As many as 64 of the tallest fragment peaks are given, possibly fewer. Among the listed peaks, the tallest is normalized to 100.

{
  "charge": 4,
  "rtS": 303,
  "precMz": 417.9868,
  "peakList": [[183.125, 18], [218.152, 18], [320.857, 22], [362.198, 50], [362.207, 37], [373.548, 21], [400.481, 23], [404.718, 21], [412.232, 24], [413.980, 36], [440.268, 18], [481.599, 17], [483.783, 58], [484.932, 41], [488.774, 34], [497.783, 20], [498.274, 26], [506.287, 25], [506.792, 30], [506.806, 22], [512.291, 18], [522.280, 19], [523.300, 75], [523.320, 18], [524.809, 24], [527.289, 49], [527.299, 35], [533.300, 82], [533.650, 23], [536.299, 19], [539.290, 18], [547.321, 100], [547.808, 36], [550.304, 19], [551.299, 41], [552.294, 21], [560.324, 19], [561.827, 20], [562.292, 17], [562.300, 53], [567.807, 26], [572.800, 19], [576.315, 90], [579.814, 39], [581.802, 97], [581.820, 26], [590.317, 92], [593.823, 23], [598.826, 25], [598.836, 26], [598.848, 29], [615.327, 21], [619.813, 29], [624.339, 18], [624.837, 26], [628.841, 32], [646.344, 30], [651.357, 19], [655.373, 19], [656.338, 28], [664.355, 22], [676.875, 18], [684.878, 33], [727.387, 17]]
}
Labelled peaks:
- y2, 218.152
- y4, 362.207
- y11+++, 373.548
- b7++, 404.718
- b9-H2O++, 488.774
- b9++, 497.783
- a5, 523.300
- b15+++, 527.289
- y6, 547.321
- b5, 551.299
- b11-NH3++, 581.802
- b11++, 590.317
- y12-H2O++, 615.327
- y12++, 624.339
- y12++ isotope, 624.837
- y13-NH3++, 664.355
ID: RAPPETRVSQGKSGKA (99%)
Modified residues: none
Monoisotopic mass: 1667.9067 Da
Precursor error: +6.8 ppm
Intensity explained: 33%
Bonds covered: 9 of 15
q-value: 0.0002
Observed mass: 1667.918 Da
Order not shown by the fragments: R1-P4, T6-R7, V8-S9, S13-G14

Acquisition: The sample is from Mus musculus. Recorded for this sample: material: liver; extract: endogenous peptide extract. Sample preparation did not include digestion with a protease. The instrument in this experiment was timsTOF HT.